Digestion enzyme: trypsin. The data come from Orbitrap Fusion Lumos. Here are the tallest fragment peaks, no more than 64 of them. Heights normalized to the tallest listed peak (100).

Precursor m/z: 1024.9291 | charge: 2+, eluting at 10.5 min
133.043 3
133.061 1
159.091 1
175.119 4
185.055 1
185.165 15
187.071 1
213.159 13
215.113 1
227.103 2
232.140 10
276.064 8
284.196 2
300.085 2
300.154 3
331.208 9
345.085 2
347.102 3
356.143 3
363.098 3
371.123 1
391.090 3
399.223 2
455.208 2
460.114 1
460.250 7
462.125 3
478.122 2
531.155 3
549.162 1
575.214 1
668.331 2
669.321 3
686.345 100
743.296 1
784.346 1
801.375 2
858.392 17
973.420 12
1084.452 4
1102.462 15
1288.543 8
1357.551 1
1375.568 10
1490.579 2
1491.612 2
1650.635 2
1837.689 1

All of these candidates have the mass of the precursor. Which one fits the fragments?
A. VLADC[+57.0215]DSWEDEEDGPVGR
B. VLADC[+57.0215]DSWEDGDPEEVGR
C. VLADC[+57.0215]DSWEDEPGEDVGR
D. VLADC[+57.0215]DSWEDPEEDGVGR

B, which is VLADC[+57.0215]DSWEDGDPEEVGR. Matched b and y ions stand at 13 for A, 15 for B, 13 for C and 13 for D.

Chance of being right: 99%
Fragment annotation:
ion	m/z
y1+	175.119
y2+	232.140
y3+	331.208
y4+	460.250
y6+	686.345
y7+	801.375
y8+	858.392
y9+	973.420
y10+	1102.462
y11+	1288.543
y12+	1375.568
y14+	1650.635
b2+	213.159
b3+	284.196
b4+	399.223
y2-NH3+	215.113
y6-H2O+	668.331
y6-NH3+	669.321
y7-NH3+	784.346
y10-H2O+	1084.452
y12-H2O+	1357.551
b7-H2O+	743.296
a2+	185.165
int. AD	187.071
int. PE	227.103
int. DC[+57.0215]	276.064
int. LAD	300.154
int. C[+57.0215]DS-H2O	345.085
int. ADC[+57.0215]	347.102
int. PEE	356.143
int. C[+57.0215]DS	363.098
int. DC[+57.0215]D	391.090
int. ADC[+57.0215]D	462.125
int. DC[+57.0215]DS	478.122
C(cam) immonium	133.043
W immonium	159.091